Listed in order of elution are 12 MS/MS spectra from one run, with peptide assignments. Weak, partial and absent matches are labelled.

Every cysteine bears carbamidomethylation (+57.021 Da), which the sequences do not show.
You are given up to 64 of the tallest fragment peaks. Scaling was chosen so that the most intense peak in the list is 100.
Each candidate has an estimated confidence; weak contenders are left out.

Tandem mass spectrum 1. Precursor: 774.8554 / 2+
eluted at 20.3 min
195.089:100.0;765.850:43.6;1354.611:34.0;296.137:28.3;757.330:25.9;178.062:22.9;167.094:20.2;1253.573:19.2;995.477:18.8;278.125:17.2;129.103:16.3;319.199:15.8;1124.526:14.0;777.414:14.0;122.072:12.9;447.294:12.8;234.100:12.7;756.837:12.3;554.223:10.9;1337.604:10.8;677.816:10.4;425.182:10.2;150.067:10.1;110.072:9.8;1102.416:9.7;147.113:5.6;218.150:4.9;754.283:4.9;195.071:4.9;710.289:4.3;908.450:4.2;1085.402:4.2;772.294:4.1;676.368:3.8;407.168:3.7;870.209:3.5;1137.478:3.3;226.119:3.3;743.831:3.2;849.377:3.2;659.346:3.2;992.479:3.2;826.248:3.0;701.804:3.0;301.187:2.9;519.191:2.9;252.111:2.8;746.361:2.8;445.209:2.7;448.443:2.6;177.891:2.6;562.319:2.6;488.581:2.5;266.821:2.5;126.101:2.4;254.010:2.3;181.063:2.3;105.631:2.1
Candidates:
1. GHTEESMTNDKTAK (99%)
Assignments: b2 at 195.09; p-H2O²⁺ at 765.85; y12 at 1354.61; b3 at 296.14; a2 at 167.09; y11 at 1253.57; y9 at 995.48; b3-H2O at 278.13; y1-H2O at 129.10; y3 at 319.20; y10 at 1124.53; y7 at 777.41; y4 at 447.29; b5 at 554.22; y12-NH3 at 1337.60; y12²⁺ at 677.82; b4 at 425.18; imm. H at 110.07; b10 at 1102.42; y1 at 147.11; y2 at 218.15; b7-H2O at 754.28; y8 at 908.45; b10-NH3 at 1085.40; b7 at 772.29; y6 at 676.37; b4-H2O at 407.17; y6-NH3 at 659.35; b13²⁺ at 701.80; y3-H2O at 301.19; y5 at 562.32

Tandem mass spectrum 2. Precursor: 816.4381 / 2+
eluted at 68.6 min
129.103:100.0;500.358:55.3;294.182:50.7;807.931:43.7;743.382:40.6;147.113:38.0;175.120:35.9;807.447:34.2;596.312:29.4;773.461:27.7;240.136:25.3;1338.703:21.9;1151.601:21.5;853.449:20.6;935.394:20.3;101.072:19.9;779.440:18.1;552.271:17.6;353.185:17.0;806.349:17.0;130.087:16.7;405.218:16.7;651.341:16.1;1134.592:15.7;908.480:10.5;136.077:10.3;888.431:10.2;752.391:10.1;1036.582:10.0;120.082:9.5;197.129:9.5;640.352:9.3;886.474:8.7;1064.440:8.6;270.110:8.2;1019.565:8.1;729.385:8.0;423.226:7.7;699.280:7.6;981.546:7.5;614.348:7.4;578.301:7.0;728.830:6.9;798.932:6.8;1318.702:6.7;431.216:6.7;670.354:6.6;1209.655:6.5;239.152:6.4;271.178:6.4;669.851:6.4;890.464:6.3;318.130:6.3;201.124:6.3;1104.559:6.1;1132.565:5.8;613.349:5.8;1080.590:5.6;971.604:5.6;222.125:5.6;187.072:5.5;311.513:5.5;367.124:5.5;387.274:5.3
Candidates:
1. (-17.03)-QLQKDKEKVEEFK (99%)
Assignments: y1-H2O at 129.10; y2 at 294.18; p-NH3²⁺ at 807.93; b12²⁺ at 743.38; y1 at 147.11; p-H2O²⁺ at 807.45; b5 at 596.31; b11 at 1338.70; y9 at 1151.60; b7 at 853.45; imm. Q at 101.07; y6 at 779.44; y4 at 552.27; b3 at 353.19; y1-NH3 at 130.09; y3-H2O at 405.22; y5 at 651.34; y9-NH3 at 1134.59; y7 at 908.48; y8 at 1036.58; imm. F at 120.08; a2 at 197.13; y10²⁺ at 640.35; y3 at 423.23; b8 at 981.55; b5-H2O at 578.30; b11²⁺+i at 670.35; b10 at 1209.66; b11²⁺ at 669.85; y7-H2O at 890.46

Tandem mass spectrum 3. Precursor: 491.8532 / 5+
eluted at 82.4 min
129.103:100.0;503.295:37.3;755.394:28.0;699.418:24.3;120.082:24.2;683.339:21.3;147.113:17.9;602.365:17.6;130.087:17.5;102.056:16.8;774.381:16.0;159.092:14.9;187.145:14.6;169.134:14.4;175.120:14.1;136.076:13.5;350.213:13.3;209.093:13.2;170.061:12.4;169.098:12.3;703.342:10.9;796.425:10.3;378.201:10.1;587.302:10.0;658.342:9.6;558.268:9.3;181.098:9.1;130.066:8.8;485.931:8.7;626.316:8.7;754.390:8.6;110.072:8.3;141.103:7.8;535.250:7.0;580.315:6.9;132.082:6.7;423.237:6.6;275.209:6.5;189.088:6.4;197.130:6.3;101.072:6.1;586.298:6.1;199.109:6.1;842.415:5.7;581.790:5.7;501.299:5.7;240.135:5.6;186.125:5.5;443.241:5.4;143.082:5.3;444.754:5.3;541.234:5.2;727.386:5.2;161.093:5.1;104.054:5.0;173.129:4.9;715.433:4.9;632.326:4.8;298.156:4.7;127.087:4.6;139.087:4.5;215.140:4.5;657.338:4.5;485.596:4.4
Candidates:
1. KWQDEDGKKQLEKDFSSMKK (90%)
Assignments: y1-H2O at 129.10; imm. F at 120.08; y1 at 147.11; y1-NH3 at 130.09; imm. E at 102.06; imm. W at 159.09; b4 at 558.27; y5 at 580.32; y2 at 275.21; imm. Q at 101.07; y7 at 842.42; b3 at 443.24; b4-NH3 at 541.23; y6 at 727.39; imm. M at 104.05; b2-NH3 at 298.16

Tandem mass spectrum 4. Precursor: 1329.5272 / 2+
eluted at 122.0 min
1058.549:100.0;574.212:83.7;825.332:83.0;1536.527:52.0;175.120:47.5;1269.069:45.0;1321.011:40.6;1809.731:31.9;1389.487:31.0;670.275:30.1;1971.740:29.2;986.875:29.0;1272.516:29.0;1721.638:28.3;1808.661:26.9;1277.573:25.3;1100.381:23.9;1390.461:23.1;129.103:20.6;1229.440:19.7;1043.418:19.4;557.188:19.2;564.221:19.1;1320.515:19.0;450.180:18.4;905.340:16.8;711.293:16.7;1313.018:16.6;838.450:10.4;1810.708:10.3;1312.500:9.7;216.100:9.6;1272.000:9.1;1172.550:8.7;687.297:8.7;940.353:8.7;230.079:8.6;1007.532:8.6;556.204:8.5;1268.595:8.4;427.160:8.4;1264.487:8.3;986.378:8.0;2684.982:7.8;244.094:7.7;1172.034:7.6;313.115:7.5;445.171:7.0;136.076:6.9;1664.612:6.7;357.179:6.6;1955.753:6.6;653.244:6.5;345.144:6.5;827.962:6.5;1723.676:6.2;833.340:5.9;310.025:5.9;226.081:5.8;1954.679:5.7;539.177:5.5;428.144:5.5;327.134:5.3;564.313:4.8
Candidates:
1. DNTNEIYSGKFCECDNFNCDR (99%)
Assignments: b5 at 574.21; y6 at 825.33; y11 at 1536.53; y1 at 175.12; p-NH3²⁺ at 1321.01; y10 at 1389.49; b6-NH3 at 670.28; y15 at 1971.74; y13 at 1721.64; y14 at 1808.66; y8 at 1100.38; y9 at 1229.44; b5-NH3 at 557.19; y4 at 564.22; p-H2O²⁺ at 1320.52; y3 at 450.18; y5 at 711.29; internal NT at 216.10; y20²⁺ at 1272.00; b6 at 687.30; y7 at 940.35; b2 at 230.08; b5-H2O at 556.20; b4-H2O at 427.16; y15²⁺ at 986.38; internal NE at 244.09; b3-H2O at 313.12; b4 at 445.17; imm. Y at 136.08; y12 at 1664.61; internal NEI at 357.18; internal TNE at 345.14; b7-NH3 at 833.34; internal NE-H2O at 226.08; y15-NH3 at 1954.68; b4-NH3 at 428.14

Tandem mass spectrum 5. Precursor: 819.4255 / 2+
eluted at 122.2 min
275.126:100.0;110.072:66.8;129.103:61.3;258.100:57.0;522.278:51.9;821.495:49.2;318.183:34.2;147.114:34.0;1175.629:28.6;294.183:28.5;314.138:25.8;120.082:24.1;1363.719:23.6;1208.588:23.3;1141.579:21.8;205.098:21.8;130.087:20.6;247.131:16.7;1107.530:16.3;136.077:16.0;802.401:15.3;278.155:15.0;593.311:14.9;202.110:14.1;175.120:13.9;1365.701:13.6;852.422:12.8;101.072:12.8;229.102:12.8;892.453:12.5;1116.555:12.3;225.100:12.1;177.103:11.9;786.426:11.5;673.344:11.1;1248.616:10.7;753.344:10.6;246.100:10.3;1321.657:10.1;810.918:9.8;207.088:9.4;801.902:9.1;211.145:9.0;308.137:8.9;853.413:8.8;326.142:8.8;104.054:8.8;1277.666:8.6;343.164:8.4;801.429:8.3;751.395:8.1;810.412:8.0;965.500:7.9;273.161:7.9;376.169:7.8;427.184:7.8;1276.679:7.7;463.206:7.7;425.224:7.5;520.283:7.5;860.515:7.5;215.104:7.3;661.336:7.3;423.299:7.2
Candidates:
1. HHSTPLIVCAPMFK (99%)
Assignments: b2 at 275.13; imm. H at 110.07; y1-H2O at 129.10; y4 at 522.28; y1 at 147.11; y10 at 1175.63; y2 at 294.18; imm. F at 120.08; y12 at 1363.72; y1-NH3 at 130.09; a2 at 247.13; y5 at 593.31; y7 at 852.42; internal PM at 229.10; b10 at 1116.56; internal HS at 225.10; b7 at 786.43; b6 at 673.34; y6 at 753.34; p-NH3²⁺ at 810.92; internal HS-H2O at 207.09; internal PL at 211.15; imm. M at 104.05; p-H2O²⁺ at 810.41; y8 at 965.50; internal PMF at 376.17; y11 at 1276.68; b4 at 463.21; y3 at 425.22; internal PLIV at 423.30

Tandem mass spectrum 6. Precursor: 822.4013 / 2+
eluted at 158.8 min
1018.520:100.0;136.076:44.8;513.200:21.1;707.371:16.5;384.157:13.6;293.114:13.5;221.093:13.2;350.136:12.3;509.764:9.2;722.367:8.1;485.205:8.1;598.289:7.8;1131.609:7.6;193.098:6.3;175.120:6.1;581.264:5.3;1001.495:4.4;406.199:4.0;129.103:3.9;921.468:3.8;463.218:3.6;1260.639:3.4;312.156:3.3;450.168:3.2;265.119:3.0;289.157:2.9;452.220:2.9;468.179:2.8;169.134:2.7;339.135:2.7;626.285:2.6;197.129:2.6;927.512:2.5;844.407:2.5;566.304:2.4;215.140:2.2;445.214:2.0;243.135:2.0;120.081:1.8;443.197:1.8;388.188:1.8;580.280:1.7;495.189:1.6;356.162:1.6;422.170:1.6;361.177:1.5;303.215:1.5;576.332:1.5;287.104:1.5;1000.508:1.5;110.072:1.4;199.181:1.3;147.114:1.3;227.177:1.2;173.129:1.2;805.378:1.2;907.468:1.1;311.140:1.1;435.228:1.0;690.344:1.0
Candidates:
1. YGYEIPVDMLCKR (99%)
Assignments: y8 at 1018.52; imm. Y at 136.08; b4 at 513.20; y5 at 707.37; b3 at 384.16; internal YE at 293.11; b2 at 221.09; internal GYE at 350.14; y8²⁺ at 509.76; a4 at 485.21; a5 at 598.29; y9 at 1131.61; a2 at 193.10; y1 at 175.12; y8-NH3 at 1001.50; internal YEI at 406.20; y7 at 921.47; internal GYEI at 463.22; y10 at 1260.64; internal PVD at 312.16; internal YE-CO at 265.12; internal PV-CO at 169.13; b5 at 626.29; internal PV at 197.13; y9²⁺ at 566.30; internal EI-CO at 215.14; internal EI at 243.14; internal PVDM at 443.20; internal YEI-H2O at 388.19; b4-H2O at 495.19; a3 at 356.16; y2 at 303.22; y4 at 576.33; y8-H2O at 1000.51; y6-NH3 at 805.38; y5-NH3 at 690.34

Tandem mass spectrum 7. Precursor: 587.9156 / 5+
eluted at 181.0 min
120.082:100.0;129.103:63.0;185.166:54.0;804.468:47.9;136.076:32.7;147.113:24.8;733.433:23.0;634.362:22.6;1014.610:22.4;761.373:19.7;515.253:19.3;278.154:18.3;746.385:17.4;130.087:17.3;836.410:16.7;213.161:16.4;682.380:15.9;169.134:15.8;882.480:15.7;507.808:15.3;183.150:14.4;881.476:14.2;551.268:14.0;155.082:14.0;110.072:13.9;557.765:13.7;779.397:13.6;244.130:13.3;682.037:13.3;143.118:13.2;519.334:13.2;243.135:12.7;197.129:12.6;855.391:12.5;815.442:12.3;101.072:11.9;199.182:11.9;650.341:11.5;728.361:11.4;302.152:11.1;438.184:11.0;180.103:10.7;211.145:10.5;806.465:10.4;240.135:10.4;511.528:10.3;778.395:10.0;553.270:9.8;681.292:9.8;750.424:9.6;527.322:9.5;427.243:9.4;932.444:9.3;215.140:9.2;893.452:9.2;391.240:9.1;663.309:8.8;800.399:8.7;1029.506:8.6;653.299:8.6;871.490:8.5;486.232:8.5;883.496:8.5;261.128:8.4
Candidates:
1. VLM(+15.99)EKEFPGFLENQKDPLAVDKIMK (99%)
Assignments: imm. F at 120.08; y1-H2O at 129.10; a2 at 185.17; y7 at 804.47; y1 at 147.11; y6 at 733.43; y5 at 634.36; y9 at 1014.61; b9-H2O²⁺ at 515.25; y2 at 278.15; b6 at 746.39; y1-NH3 at 130.09; b2 at 213.16; b6-CH4SO at 682.38; y9²⁺ at 507.81; internal PG at 155.08; internal KD at 244.13; y4 at 519.33; internal LE at 243.14; imm. Q at 101.07; b6-H2O at 728.36; internal FPG at 302.15; y13²⁺ at 750.42; internal LE-CO at 215.14; b7 at 893.45; y3 at 391.24; b9-H2O at 1029.51; y15²⁺ at 871.49; internal NQKD at 486.23; y2-NH3 at 261.13
Likely also present: IPTPLNTSGVQVICMK, charge 3, m/z 586.65; its peaks: b2 at 211.15; y3 at 438.18; y4 at 551.27; y5 at 650.34; y6 at 778.40; b9 at 881.48

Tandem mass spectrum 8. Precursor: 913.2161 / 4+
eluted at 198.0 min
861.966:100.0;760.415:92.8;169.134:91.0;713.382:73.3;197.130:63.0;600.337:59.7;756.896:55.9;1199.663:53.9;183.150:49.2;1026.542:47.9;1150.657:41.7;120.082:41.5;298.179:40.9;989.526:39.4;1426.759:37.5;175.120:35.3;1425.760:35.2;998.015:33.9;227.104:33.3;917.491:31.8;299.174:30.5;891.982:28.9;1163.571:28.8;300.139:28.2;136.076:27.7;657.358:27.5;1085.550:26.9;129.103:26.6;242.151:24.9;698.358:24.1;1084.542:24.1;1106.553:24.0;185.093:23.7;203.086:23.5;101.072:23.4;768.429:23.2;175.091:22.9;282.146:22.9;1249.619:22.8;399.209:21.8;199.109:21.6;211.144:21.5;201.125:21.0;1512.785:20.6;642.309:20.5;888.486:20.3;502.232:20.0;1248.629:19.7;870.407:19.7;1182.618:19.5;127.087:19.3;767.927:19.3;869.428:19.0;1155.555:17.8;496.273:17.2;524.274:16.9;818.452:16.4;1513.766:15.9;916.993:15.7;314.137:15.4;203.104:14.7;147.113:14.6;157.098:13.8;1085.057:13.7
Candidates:
1. AMPVPTTPEFQSPVTTDQPISPEPITQPSCIKR (90%)
Assignments: y15²⁺ at 861.97; y6 at 760.42; internal PV-CO at 169.13; y12²⁺ at 713.38; internal PV at 197.13; y10²⁺ at 600.34; y13²⁺ at 756.90; y10 at 1199.66; internal PI-CO at 183.15; imm. F at 120.08; internal VPT at 298.18; y8 at 989.53; y12+i at 1426.76; y1 at 175.12; y12 at 1425.76; internal PE at 227.10; y16-NH3²⁺ at 917.49; b3 at 300.14; b7 at 698.36; y19²⁺ at 1084.54; internal SP at 185.09; b2 at 203.09; imm. Q at 101.07; a2 at 175.09; b4 at 399.21; internal PT at 199.11; internal PI at 211.14; internal VT at 201.13; y13 at 1512.79; internal PVTTDQ at 642.31; y7 at 888.49; internal PEFQ at 502.23; y21²⁺ at 1182.62; internal PISPE at 524.27; y16-H2O²⁺ at 916.99; internal SPE at 314.14; internal TT at 203.10; internal SP-CO at 157.10

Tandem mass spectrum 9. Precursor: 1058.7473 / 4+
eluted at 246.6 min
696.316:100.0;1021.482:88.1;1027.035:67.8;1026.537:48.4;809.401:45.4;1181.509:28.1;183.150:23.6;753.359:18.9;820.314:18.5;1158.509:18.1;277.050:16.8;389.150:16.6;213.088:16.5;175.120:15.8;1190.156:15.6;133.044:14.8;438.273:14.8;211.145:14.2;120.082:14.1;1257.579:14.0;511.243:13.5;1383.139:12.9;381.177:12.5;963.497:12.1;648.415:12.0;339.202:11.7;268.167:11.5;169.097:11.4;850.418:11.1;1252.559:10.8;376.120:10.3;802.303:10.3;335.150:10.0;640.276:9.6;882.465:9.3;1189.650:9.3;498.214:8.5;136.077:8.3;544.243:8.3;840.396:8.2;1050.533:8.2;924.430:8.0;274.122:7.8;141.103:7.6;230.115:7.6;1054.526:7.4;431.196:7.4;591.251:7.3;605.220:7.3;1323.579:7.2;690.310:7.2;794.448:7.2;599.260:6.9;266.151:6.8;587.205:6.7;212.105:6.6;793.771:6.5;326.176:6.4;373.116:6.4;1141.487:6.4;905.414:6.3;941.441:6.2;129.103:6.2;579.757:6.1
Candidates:
1. CDVTQ(+0.98)SQPLGAVPLPPADCVLSTLCLDAACPDLPTYCR (80%)
2. CDVTQSQ(+0.98)PLGAVPLPPADCVLSTLCLDAACPDLPTYCR (10%)
Same sequence; the site is what is uncertain.
Assignments (best match): y5 at 696.32; y8 at 1021.48; y6 at 809.40; y9 at 1181.51; internal PL-CO at 183.15; b7 at 820.31; b11 at 1158.51; internal CLD at 389.15; internal PD at 213.09; y1 at 175.12; a1 at 133.04; internal PLGAV at 438.27; internal PL at 211.15; b12 at 1257.58; y8²⁺ at 511.24; y24²⁺ at 1383.14; internal PPAD at 381.18; internal QPL at 339.20; internal PLG at 268.17; internal PA at 169.10; y10 at 1252.56; b7-H2O at 802.30; y2 at 335.15; internal PPADCV at 640.28; y3 at 498.21; imm. Y at 136.08; y7 at 924.43; internal LC at 274.12; internal PA-CO at 141.10; y9²⁺ at 591.25; b5 at 605.22; y11 at 1323.58; y4 at 599.26; internal PPA at 266.15; b5-H2O at 587.21; internal CPD at 373.12; b11-NH3 at 1141.49

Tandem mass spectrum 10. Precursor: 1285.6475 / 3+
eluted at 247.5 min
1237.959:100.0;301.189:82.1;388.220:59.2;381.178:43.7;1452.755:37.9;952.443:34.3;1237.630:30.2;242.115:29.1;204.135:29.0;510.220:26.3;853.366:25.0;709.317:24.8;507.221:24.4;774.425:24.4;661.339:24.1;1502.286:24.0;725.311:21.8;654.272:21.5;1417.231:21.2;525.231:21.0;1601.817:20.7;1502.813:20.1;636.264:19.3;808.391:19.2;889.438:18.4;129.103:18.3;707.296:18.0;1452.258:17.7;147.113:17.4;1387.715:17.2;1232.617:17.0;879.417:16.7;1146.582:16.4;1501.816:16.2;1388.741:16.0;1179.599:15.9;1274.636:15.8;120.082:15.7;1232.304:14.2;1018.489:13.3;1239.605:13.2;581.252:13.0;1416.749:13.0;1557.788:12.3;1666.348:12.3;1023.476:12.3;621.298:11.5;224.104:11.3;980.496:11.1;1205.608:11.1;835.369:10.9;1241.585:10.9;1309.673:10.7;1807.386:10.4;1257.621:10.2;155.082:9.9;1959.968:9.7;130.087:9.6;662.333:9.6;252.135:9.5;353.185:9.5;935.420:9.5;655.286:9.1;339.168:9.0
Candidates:
1. SGPPGEEAQVASQFIADVIENSQIIQKEDLCISPGK (99%)
Assignments: y34³⁺+i at 1237.96; y3 at 301.19; y4 at 388.22; internal PPGE at 381.18; y26²⁺+i at 1452.76; b10 at 952.44; y34³⁺ at 1237.63; b3 at 242.12; y2 at 204.14; internal PPGEE at 510.22; b9 at 853.37; b6-H2O at 507.22; y7 at 774.43; y6 at 661.34; b8 at 725.31; b7 at 654.27; b6 at 525.23; b7-H2O at 636.26; y8 at 889.44; y1-H2O at 129.10; b8-H2O at 707.30; y26²⁺ at 1452.26; y1 at 147.11; y12 at 1387.72; y10 at 1146.58; y11 at 1274.64; imm. F at 120.08; y9 at 1018.49; y25²⁺ at 1416.75; b11 at 1023.48; b3-H2O at 224.10; b9-H2O at 835.37; y33²⁺ at 1807.39; y11-NH3 at 1257.62; internal GP at 155.08; y1-NH3 at 130.09; internal GPP at 252.14; b10-NH3 at 935.42; b4 at 339.17

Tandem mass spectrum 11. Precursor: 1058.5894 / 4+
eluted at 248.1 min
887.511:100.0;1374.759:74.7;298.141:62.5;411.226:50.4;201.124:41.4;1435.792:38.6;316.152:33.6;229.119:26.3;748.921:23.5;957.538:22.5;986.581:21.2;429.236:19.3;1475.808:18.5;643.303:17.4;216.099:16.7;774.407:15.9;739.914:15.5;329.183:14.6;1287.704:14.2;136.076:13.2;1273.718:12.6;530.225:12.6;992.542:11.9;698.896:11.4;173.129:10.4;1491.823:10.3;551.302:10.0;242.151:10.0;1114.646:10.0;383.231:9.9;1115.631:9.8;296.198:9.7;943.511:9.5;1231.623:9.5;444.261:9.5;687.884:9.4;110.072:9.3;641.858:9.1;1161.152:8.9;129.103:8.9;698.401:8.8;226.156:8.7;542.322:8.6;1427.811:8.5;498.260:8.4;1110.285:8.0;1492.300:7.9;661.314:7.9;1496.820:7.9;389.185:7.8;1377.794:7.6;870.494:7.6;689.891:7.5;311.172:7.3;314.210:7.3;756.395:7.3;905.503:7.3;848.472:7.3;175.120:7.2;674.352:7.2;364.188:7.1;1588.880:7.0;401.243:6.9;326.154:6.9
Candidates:
1. DLSILSYLSQLQPPMPKPLSPLHSLTPYQVPFNAVALR (90%)
Assignments: y8 at 887.51; y12 at 1374.76; b3-H2O at 298.14; b4-H2O at 411.23; a2 at 201.12; y26²⁺ at 1435.79; b3 at 316.15; b2 at 229.12; y26³⁺ at 957.54; y9 at 986.58; b4 at 429.24; y13 at 1475.81; internal SQ at 216.10; b7-H2O at 774.41; internal LSQ at 329.18; imm. Y at 136.08; b9 at 992.54; internal PPMPK at 551.30; internal QL at 242.15; y10 at 1114.65; internal LSI-H2O at 296.20; y8²⁺ at 444.26; y12²⁺ at 687.88; imm. H at 110.07; internal PK at 226.16; b5 at 542.32; internal PYQ at 389.19; y8-NH3 at 870.49; internal LSQ-H2O at 311.17; internal LSI at 314.21; b8 at 905.50; y1 at 175.12; internal LSY at 364.19; y14 at 1588.88; a4 at 401.24; internal PPM at 326.15

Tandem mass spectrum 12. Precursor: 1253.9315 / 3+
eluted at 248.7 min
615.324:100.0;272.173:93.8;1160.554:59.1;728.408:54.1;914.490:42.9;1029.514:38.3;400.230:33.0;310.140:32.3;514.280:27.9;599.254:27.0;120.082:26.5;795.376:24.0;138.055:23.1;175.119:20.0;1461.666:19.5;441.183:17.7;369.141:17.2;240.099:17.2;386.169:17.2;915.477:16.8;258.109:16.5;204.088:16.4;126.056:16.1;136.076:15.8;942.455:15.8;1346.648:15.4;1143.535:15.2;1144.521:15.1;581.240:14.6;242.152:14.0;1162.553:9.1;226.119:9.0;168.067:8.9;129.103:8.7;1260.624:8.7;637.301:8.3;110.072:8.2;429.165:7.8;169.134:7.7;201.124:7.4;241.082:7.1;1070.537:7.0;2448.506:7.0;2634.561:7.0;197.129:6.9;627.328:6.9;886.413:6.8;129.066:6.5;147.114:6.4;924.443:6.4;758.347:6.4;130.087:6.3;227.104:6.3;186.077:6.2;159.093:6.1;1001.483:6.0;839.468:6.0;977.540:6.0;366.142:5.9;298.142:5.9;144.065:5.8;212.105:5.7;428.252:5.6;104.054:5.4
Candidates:
1. GTPPDMPVFTEQMQIQQEQLDSVMDWLTNQPR (90%)
Assignments: y5 at 615.32; y2 at 272.17; y9 at 1160.55; y6 at 728.41; y7 at 914.49; y8 at 1029.51; y3 at 400.23; internal PPD at 310.14; y4 at 514.28; b6 at 599.25; imm. F at 120.08; b8 at 795.38; y1 at 175.12; y12 at 1461.67; internal PPDM at 441.18; internal EQ-H2O at 240.10; internal QQE at 386.17; internal EQ at 258.11; b9 at 942.46; y11 at 1346.65; y9-NH3 at 1143.54; b6-H2O at 581.24; internal QI at 242.15; internal QP at 226.12; internal PPDMPV at 637.30; internal PV-CO at 169.13; internal PV at 197.13; b9-H2O at 924.44; imm. W at 159.09; imm. M at 104.05

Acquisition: The sample originates from Homo sapiens. Conditions of this sample: material: cell line; strain: IOSE397. Proteins were proteolysed with trypsin. Fragmentation by HCD.